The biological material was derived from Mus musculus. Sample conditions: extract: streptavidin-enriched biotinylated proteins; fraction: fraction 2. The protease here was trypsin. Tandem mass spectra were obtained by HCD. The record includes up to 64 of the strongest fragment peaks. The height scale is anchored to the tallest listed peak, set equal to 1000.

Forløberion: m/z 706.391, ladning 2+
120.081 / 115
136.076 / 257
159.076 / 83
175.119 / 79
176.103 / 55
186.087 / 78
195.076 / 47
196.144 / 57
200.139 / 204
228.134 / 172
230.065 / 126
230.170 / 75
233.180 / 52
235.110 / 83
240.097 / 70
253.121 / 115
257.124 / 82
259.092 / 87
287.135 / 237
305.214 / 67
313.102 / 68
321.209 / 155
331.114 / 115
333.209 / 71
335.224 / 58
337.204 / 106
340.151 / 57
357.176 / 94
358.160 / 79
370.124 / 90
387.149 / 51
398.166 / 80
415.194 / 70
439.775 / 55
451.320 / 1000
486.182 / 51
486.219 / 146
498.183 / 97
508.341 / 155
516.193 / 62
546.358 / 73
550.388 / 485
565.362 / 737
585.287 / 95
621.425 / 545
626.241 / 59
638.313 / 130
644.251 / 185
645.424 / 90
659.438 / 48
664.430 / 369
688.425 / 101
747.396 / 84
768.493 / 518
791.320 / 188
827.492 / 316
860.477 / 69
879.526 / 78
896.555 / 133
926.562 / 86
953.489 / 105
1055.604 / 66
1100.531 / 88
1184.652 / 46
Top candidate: NIEEVYVGGK(tmtpro)
Estimated probability: 99%
Modified residues: a TMTpro tag on K10 | Explained intensity: 42% | Backbone bonds with an ion: 8 of 9 | Neutral mass: 1410.767 Da | Residues the ladder does not order: N1-I2
Peak assignments:
120.081 / 115 = none
136.076 / 257 = immonium Y
159.076 / 83 = none
175.119 / 79 = none
176.103 / 55 = none
186.087 / 78 = none
195.076 / 47 = none
196.144 / 57 = none
200.139 / 204 = a2
228.134 / 172 = b2
230.065 / 126 = none
230.170 / 75 = none
233.180 / 52 = none
235.110 / 83 = none
240.097 / 70 = none
253.121 / 115 = none
257.124 / 82 = none
259.092 / 87 = int. EE
287.135 / 237 = none
305.214 / 67 = cleaved tag
313.102 / 68 = none
321.209 / 155 = none
331.114 / 115 = none
333.209 / 71 = none
335.224 / 58 = none
337.204 / 106 = none
340.151 / 57 = b3-NH3
357.176 / 94 = b3
358.160 / 79 = int. EEV
370.124 / 90 = none
387.149 / 51 = none
398.166 / 80 = none
415.194 / 70 = none
439.775 / 55 = none
451.320 / 1000 = y1
486.182 / 51 = none
486.219 / 146 = b4
498.183 / 97 = none
508.341 / 155 = y2
516.193 / 62 = none
546.358 / 73 = none
550.388 / 485 = none
565.362 / 737 = y3
585.287 / 95 = b5
621.425 / 545 = none
626.241 / 59 = none
638.313 / 130 = none
644.251 / 185 = none
645.424 / 90 = none
659.438 / 48 = none
664.430 / 369 = y4
688.425 / 101 = none
747.396 / 84 = none
768.493 / 518 = none
791.320 / 188 = none
827.492 / 316 = y5
860.477 / 69 = none
879.526 / 78 = none
896.555 / 133 = none
926.562 / 86 = y6
953.489 / 105 = none
1055.604 / 66 = y7
1100.531 / 88 = none
1184.652 / 46 = y8